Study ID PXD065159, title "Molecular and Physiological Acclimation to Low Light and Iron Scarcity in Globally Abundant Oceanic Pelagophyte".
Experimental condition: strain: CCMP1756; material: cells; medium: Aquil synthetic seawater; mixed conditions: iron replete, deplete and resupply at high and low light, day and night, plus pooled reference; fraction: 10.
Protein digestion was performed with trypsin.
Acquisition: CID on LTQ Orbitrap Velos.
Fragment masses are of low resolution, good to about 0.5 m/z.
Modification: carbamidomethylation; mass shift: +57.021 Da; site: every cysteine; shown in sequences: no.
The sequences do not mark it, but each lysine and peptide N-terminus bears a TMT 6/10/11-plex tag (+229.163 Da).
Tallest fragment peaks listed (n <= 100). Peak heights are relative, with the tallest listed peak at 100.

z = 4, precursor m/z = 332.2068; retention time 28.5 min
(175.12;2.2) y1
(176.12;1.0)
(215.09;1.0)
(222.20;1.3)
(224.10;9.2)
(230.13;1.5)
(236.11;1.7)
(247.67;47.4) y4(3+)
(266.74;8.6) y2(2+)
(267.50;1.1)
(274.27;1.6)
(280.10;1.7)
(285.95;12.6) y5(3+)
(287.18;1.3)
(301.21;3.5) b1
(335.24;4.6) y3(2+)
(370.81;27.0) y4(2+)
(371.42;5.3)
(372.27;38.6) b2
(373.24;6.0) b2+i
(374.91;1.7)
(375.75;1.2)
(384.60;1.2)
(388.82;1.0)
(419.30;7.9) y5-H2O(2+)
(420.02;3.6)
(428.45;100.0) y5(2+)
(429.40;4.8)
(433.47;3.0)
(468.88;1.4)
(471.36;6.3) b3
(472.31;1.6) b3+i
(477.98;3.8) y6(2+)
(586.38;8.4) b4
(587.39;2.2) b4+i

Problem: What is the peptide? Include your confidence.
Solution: AAVDAHKR (confidence 0.99)